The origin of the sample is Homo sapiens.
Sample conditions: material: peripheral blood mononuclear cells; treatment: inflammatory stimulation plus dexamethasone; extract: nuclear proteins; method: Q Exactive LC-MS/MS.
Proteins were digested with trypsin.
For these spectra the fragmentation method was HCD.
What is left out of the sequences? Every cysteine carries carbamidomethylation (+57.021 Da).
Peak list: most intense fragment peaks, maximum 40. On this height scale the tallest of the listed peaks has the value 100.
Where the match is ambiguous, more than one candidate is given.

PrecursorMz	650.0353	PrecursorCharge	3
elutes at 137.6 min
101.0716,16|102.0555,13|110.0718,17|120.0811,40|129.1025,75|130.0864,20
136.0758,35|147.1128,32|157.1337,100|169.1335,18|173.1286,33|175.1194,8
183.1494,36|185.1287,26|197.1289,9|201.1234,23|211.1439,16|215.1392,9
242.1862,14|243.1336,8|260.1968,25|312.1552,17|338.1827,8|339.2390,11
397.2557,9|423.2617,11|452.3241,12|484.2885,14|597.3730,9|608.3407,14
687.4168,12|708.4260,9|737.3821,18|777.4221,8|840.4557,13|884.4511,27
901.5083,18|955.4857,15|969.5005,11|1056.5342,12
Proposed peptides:
1. ALPLKLQQTAFENAYLK, 0.99
Error: +0.6 ppm
Explained intensity: 70%
Backbone bonds with an ion: 10 of 16
Protein match: Serine-protein kinase ATM (ATM, Q13315)
Peak identities:
101.0716,16 = imm. Q|102.0555,13 = imm. E|110.0718,17 = n/a|120.0811,40 = imm. F|129.1025,75 = y1-H2O|130.0864,20 = y1-NH3
136.0758,35 = imm. Y|147.1128,32 = y1|157.1337,100 = a2|169.1335,18 = n/a|173.1286,33 = n/a|175.1194,8 = n/a
183.1494,36 = int(LP-CO)|185.1287,26 = b2|197.1289,9 = n/a|201.1234,23 = n/a|211.1439,16 = int(LP)|215.1392,9 = n/a
242.1862,14 = y2-H2O|243.1336,8 = n/a|260.1968,25 = y2|312.1552,17 = n/a|338.1827,8 = n/a|339.2390,11 = int(PLK)
397.2557,9 = n/a|423.2617,11 = y3|452.3241,12 = int(LPLK)|484.2885,14 = n/a|597.3730,9 = n/a|608.3407,14 = y5
687.4168,12 = n/a|708.4260,9 = n/a|737.3821,18 = y6|777.4221,8 = y13++|840.4557,13 = n/a|884.4511,27 = y7
901.5083,18 = n/a|955.4857,15 = y8|969.5005,11 = n/a|1056.5342,12 = y9